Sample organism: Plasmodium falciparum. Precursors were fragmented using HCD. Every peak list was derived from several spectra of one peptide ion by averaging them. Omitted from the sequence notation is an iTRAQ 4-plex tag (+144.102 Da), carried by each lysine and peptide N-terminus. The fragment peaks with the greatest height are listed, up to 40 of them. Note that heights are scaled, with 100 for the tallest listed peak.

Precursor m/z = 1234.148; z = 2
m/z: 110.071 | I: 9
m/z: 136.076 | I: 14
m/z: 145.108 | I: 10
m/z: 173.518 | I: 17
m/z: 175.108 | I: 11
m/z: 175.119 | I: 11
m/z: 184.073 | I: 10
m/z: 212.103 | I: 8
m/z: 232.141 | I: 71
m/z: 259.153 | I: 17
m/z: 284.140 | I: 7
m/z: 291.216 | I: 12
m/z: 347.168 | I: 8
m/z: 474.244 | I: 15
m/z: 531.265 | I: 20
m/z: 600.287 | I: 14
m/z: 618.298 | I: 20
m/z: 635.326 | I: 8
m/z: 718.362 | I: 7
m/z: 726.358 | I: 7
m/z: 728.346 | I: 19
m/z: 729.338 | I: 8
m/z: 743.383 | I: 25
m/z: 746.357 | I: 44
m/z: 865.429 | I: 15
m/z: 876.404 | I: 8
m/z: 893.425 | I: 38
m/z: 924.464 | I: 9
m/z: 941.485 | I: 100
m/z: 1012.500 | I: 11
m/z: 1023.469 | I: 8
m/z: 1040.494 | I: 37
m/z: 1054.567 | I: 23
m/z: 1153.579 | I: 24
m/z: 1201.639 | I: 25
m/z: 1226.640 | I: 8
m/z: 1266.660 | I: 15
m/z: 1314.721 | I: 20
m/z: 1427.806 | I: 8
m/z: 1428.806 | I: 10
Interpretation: NTNGSQFFILFIPTPWLDGR
Estimated probability: 0.99
Mods: only the fixed ones
Stretches of unproven order: T2-N3, P13-T14, P15-L17
Marked peaks: y8 at 941.485; y2 at 232.141; b6 at 746.357; b7 at 893.425; b8 at 1040.494; y6 at 743.383; y10 at 1201.639; b9 at 1153.579; y9 at 1054.567; y11 at 1314.721; b4 at 531.265; b5 at 618.298; b6-H2O at 728.346; b1 at 259.153; b3 at 474.244; b10 at 1266.660; a7 at 865.429; b5-H2O at 600.287; y1 at 175.119; a8 at 1012.500; tag ion at 145.108; y12 isotope at 1428.806; y8-NH3 at 924.464; b8-NH3 at 1023.469; b6-H2O isotope at 729.338; y12 at 1427.806; b7-NH3 at 876.404; y3 at 347.168; internal PW at 284.140; y6-NH3 at 726.358; a6 at 718.362